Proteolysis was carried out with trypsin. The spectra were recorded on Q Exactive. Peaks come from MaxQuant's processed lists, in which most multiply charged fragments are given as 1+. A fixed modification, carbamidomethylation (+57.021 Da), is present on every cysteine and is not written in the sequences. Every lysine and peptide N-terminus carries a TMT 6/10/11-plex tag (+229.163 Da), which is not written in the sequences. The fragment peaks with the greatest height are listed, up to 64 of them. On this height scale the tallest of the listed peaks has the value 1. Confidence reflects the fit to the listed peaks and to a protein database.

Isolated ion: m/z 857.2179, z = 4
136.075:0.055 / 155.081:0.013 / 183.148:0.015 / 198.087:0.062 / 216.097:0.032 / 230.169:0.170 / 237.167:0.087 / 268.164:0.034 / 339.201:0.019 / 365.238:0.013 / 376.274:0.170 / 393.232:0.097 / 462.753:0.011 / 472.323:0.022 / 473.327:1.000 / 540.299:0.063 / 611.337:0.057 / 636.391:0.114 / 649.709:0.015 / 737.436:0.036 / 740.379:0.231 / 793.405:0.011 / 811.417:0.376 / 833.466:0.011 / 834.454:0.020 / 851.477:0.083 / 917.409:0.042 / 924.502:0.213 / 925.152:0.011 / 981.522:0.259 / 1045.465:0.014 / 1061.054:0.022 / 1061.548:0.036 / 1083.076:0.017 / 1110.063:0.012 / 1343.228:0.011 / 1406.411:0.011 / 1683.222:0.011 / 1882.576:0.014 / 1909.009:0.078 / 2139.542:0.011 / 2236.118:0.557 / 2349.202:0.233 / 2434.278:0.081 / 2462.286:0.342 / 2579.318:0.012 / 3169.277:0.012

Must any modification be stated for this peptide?
None.

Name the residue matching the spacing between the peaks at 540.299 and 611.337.
It works out to 71.038, which fits alanine (A) (residue mass 71.037).

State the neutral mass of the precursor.
3424.842 Da, from (m/z − 1.00728) × 4.

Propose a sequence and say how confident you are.
YFAEALGPLQSFQARPDDLLINTYPK 99%

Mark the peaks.
| m/z | ion |
|---|---|
| 376.274 | y1 |
| 473.327 | y2 |
| 237.167 | y2²⁺ |
| 636.391 | y3 |
| 737.436 | y4 |
| 851.477 | y5 |
| 393.232 | b1 |
| 540.299 | b2 |
| 611.337 | b3 |
| 740.379 | b4 |
| 811.417 | b5 |
| 924.502 | b6 |
| 981.522 | b7 |
| 1909.009 | b15 |
| 1061.054 | b17²⁺ |
| 2236.118 | b18 |
| 2349.202 | b19 |
| 2462.286 | b20 |
| 833.466 | y5-H2O |
| 834.454 | y5-NH3 |
| 793.405 | b5-H2O |
| 365.238 | a1 |
| 2434.278 | a20 |
| 155.081 | internal GP |
| 198.087 | internal QS-H2O |
| 216.097 | internal QS |
| 268.164 | internal LGP |
| 339.201 | internal PLQ |
| 136.075 | immonium Y |
| 230.169 | intact tag |
| 1061.548 | b17²⁺ iso1 |

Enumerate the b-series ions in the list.
b1, b2, b3, b4, b5, b6, b7, b15, b17, b18, b19 and b20.

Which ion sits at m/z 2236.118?
It is b18 at m/z 2236.118: the first 18 residues (YFAEALGPLQSFQARPDD), charge 1+.

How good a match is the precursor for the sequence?
The theoretical m/z is 857.2182, which gives an error of -0.3 ppm.

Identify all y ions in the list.
y1, y2, y3, y4 and y5.